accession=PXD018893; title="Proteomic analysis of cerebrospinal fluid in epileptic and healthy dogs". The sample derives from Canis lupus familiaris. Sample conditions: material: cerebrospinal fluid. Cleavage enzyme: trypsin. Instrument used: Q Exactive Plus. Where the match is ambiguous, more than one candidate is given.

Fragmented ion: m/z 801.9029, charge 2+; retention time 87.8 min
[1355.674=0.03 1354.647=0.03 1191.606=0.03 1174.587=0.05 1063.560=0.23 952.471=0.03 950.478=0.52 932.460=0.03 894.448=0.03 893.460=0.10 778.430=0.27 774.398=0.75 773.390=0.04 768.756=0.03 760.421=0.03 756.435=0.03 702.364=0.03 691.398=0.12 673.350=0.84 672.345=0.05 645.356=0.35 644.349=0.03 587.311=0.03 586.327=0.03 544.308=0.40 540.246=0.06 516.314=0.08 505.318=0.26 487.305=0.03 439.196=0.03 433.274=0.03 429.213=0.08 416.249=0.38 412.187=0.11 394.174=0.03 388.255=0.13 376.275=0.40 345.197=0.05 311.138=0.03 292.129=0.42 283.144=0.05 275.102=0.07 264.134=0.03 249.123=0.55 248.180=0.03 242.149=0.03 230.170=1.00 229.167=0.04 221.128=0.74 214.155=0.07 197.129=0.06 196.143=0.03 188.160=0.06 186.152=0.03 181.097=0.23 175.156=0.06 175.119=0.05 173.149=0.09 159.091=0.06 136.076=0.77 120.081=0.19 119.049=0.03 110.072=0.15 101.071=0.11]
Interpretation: TFYQIGDSWEK[TMT6plex]
Confidence: 99%
PTMs: a TMT 6/10/11-plex tag on K11; Error: -1.0 ppm; Cleavages seen: 9 of 10; Precursor neutral mass: 1601.791 Da
Fragment annotation: 376.275 [y1]; 505.318 [y2]; 691.398 [y3]; 778.430 [y4]; 893.460 [y5]; 950.478 [y6]; 1063.560 [y7]; 249.123 [b2]; 412.187 [b3]; 540.246 [b4]; 487.305 [y2-H2O]; 760.421 [y4-H2O]; 932.460 [y6-H2O]; 1174.587 [y8-NH3]; 587.311 [y8-H2O++]; 394.174 [b3-H2O]; 221.128 [a2]; 214.155 [int QI-CO]; 242.149 [int QI]; 264.134 [int YQ-CO]; 283.144 [int FY-CO]; 292.129 [int YQ]; 311.138 [int FY]; 439.196 [int FYQ]; 101.071 [immonium Q]; 120.081 [immonium F]; 136.076 [immonium Y]; 159.091 [immonium W]; 230.170 [tag ion]